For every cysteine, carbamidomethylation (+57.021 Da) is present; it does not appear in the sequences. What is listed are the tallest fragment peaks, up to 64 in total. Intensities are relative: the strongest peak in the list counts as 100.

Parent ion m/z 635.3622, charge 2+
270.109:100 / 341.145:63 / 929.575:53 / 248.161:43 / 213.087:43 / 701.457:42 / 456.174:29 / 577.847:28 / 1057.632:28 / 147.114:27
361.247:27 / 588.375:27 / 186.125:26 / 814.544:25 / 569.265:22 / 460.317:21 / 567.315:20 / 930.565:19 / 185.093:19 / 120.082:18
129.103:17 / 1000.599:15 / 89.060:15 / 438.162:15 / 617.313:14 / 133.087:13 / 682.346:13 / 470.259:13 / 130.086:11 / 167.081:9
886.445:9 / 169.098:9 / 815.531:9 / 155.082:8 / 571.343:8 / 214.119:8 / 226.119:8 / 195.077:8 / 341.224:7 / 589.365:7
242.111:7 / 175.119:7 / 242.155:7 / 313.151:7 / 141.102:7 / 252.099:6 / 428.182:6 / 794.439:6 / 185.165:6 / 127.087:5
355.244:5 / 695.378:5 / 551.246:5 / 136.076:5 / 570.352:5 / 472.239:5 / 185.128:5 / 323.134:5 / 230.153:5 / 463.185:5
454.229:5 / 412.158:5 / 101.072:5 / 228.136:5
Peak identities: 147.114 [y1]; 248.161 [y2]; 361.247 [y3]; 460.317 [y4]; 588.375 [y5]; 701.457 [y6]; 814.544 [y7]; 929.575 [y8]; 1000.599 [y9]; 1057.632 [y10]; 577.847 [y11^2]; 213.087 [b2]; 270.109 [b3]; 341.145 [b4]; 456.174 [b5]; 569.265 [b6]; 682.346 [b7]; 129.103 [y1-H2O]; 130.086 [y1-NH3]; 230.153 [y2-H2O]; 571.343 [y5-NH3]; 195.077 [b2-H2O]; 252.099 [b3-H2O]; 323.134 [b4-H2O]; 438.162 [b5-H2O]; 551.246 [b6-H2O]; 185.093 [a2]; 242.111 [a3]; 313.151 [a4]; 428.182 [a5]; 127.087 [int. PG-CO]; 155.082 [int. PG]; 226.119 [int. PGA]; 228.136 [int. QV]; 454.229 [int. PGADL]; 567.315 [int. PGADLL]; 101.072 [Imm-Q]
Proposed peptides: {"(+27.99)-SPGADLLQVLTK": "85%"}
Mods: formylation on the N-terminus | Calculated monoisotopic mass: 1268.6976 Da | Precursor mass error: +9.6 ppm | Matched intensity: 76% | Bond coverage: 11 of 11 | Protein: Triokinase/FMN cyclase (TKFC, Q3LXA3) | Species: Homo sapiens | Observed mass: 1268.710 Da

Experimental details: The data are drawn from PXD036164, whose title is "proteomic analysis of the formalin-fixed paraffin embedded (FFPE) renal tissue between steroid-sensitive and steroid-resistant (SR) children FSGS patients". The sample derives from Homo sapiens. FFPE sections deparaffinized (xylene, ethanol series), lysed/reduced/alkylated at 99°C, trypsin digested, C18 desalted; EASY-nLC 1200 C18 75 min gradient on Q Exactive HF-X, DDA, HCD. Recorded for this sample: material: kidney biopsy, formalin-fixed paraffin-embedded; clinical group: focal segmental glomerulosclerosis (children). The protein sample was treated with trypsin for digestion. Fragmentation = HCD.